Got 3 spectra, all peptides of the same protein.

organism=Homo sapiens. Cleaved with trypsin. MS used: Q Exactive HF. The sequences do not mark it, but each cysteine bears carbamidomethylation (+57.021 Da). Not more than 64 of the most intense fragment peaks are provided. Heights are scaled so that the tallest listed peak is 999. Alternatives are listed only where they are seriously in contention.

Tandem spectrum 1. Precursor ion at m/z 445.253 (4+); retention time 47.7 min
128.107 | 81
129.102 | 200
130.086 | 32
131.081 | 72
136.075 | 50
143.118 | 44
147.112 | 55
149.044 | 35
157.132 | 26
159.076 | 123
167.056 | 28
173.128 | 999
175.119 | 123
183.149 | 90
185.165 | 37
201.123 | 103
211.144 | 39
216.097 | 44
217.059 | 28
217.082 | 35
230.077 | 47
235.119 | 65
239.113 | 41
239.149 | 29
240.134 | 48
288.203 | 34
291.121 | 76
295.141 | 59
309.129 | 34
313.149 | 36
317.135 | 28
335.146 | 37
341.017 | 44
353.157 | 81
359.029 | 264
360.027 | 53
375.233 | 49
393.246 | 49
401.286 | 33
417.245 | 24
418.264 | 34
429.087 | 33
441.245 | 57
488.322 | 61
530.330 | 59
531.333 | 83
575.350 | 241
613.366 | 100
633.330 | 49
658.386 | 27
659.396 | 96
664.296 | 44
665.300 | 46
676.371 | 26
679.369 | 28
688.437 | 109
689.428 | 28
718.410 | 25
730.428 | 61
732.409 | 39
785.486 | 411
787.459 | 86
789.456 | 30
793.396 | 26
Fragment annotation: a2 (173.128); y1 (175.119); internal PL-CO (183.149); b2 (201.123); internal PL (211.144); internal NT (216.097); internal HP (235.119); internal TH (239.113); internal PSQ-H2O (295.141); internal PSQ (313.149); internal NTH-H2O (335.146); internal NTH (353.157); y3 (375.233); y7++ (393.246); internal PSQK (441.245); y4 (488.322); y5 (575.350); y11++ (613.366); y6 (688.437); y13++ (732.409); y7 (785.486)
Top hit: SINTHPSQKPLSITVR
Posterior probability: 0.99
Not ruled out: n/a

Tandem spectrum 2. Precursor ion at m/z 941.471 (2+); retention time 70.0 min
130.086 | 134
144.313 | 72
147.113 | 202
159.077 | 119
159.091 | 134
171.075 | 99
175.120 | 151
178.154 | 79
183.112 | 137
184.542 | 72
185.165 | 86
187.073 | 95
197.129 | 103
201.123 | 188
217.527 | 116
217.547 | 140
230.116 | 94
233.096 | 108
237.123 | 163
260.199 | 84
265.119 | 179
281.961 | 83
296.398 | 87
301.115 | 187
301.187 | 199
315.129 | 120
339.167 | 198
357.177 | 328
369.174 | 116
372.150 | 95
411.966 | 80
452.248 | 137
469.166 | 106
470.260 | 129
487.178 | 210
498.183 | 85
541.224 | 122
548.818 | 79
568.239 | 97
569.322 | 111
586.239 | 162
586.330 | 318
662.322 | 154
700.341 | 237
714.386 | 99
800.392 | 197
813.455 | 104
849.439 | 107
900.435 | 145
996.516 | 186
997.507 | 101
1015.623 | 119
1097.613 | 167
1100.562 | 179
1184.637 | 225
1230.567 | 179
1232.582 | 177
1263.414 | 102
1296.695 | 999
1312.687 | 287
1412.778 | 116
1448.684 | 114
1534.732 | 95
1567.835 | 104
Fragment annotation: y1-NH3 (130.086); y1 (147.113); a2 (159.077); b2 (187.073); internal QGD (301.115); y3 (301.187); b3 (315.129); internal GDVP (369.174); b4 (372.150); b5-H2O (469.166); b5 (487.178); b6-H2O (568.239); b6 (586.239); y6 (700.341); y10 (1100.562); y12 (1296.695); y15 (1567.835)
Top hit: DAQGDVPVTVTVHDFPGK
Posterior probability: 0.99
Not ruled out: n/a

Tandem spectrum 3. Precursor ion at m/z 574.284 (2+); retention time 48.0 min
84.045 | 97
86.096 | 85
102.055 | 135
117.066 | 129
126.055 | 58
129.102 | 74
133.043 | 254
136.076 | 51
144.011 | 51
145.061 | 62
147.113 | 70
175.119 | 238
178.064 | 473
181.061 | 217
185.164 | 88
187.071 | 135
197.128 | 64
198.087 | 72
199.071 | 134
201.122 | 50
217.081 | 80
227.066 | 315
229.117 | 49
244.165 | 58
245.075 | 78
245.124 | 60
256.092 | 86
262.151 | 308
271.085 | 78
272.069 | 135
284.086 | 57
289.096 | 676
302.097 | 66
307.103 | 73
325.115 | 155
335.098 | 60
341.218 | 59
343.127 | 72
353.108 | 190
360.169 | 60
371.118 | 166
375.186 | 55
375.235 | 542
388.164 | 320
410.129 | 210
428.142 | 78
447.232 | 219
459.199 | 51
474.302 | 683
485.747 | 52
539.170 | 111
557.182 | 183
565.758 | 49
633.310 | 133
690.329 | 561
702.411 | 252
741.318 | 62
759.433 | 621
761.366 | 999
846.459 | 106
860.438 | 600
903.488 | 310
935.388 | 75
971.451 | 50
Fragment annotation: immonium E-H2O (84.045); immonium L/I (86.096); a1 (102.055); y1 (175.119); a2 (217.081); b2-H2O (227.066); b2 (245.075); y2-NH3 (245.124); y2 (262.151); b3-H2O (284.086); b3 (302.097); b4-H2O (371.118); y3 (375.235); b5-H2O (428.142); y4 (474.302); b6-H2O (557.182); y6 (702.411); y7 (759.433); y8 (846.459); y9 (903.488)
Top hit: EDGSGEVVLSR
Posterior probability: 0.99
Not ruled out: n/a

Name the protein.
Complement C3 (C3, P01024).